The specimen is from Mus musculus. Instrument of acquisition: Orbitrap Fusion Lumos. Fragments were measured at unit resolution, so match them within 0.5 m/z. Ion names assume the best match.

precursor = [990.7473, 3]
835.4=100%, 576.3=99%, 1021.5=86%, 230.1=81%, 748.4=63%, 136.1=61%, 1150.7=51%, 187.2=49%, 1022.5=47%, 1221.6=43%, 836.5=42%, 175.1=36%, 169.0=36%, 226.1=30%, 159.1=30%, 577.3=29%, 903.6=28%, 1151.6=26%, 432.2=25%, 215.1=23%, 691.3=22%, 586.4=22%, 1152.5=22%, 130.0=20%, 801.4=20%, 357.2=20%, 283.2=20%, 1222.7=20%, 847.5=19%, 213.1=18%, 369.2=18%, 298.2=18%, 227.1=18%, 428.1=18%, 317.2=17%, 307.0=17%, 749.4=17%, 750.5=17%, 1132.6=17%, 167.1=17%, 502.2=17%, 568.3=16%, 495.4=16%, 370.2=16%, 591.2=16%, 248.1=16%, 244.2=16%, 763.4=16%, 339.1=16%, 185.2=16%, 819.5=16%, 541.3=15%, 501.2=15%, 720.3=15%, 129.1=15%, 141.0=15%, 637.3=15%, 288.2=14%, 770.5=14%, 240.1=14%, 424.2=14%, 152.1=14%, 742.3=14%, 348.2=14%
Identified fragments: -
ID: no confident match
Measured neutral mass: 2969.220 Da